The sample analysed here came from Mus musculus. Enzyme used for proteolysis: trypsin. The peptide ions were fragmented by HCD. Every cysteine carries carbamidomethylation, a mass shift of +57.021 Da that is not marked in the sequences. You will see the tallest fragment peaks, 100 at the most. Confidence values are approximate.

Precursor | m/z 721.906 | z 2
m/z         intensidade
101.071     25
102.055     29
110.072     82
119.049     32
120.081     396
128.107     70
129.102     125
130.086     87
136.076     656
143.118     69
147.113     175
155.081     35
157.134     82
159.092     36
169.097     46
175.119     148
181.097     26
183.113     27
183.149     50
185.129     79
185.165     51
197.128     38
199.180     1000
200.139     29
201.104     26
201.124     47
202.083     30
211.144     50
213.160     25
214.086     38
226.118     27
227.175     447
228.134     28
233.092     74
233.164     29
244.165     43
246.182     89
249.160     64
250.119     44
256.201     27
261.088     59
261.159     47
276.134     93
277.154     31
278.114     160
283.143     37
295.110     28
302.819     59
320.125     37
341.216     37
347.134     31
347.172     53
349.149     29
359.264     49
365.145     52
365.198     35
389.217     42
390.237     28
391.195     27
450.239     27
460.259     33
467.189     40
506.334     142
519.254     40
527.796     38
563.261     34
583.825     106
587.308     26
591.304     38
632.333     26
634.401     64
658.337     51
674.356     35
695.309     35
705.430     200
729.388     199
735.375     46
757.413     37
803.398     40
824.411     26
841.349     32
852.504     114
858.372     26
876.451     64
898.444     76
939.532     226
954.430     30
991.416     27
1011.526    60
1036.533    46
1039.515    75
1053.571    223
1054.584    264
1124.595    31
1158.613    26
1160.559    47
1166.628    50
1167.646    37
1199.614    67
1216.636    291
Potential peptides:
  LIYNSFAQFLVK 99%
Modified residues: none
Elemental formula: C71H107N15O17
Monoisotopic mass: 1441.7969 Da
Backbone bonds with an ion: 10 of 11
Protein match: 5'-nucleotidase domain-containing protein 1 (Nt5dc1, Q8C5P5)
Position in protein: 32-43
Species: Mus musculus
Measured neutral mass: 1441.797 Da
Residues the ladder does not order: none
Fragment ions: 101.071 is immonium Q; 120.081 is immonium F; 129.102 is y1-18; 130.086 is y1-17; 136.076 is immonium Y; 147.113 is y1; 185.165 is int. LV-28; 199.180 is a2; 202.083 is int. NS; 213.160 is int. LV; 227.175 is b2; 233.164 is int. FL-28; 246.182 is y2; 249.160 is int. IY-28; 250.119 is int. YN-28; 261.159 is int. FL; 276.134 is int. QF; 277.154 is int. IY; 278.114 is int. YN; 347.134 is int. YNS-18; 347.172 is int. FAQ; 349.149 is int. NSF; 359.264 is y3; 365.145 is int. YNS; 389.217 is int. QFL; 390.237 is b3; 391.195 is int. IYN; 460.259 is int. AQFL; 506.334 is y4; 591.304 is b5; 634.401 is y5; 705.430 is y6; 852.504 is y7; 939.532 is y8; 1036.533 is y9-17; 1053.571 is y9; 1199.614 is y10-17; 1216.636 is y10